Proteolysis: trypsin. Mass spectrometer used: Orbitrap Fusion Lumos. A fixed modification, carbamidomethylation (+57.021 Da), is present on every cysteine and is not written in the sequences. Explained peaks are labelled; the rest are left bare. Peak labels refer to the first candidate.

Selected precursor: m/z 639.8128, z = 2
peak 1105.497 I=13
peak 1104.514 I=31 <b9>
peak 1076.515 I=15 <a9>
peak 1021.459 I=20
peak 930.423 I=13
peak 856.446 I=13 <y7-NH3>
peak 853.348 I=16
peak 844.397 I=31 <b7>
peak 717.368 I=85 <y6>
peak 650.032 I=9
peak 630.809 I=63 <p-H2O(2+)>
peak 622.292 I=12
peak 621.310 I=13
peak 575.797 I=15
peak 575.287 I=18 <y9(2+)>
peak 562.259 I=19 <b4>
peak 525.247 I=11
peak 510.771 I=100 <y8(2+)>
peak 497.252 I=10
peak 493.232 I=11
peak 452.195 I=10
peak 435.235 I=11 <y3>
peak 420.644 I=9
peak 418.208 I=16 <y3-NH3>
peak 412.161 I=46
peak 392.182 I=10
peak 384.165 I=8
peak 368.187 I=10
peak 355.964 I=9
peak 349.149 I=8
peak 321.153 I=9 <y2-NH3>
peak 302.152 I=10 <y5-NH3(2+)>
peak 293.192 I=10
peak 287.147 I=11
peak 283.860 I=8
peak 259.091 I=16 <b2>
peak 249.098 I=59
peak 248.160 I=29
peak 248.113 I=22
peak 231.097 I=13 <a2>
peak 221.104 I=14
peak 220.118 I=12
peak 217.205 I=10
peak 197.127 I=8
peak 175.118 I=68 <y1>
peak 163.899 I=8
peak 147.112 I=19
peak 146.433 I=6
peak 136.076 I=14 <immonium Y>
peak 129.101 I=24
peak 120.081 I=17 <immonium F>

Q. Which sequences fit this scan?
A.
  EEFRPNAPYR 99%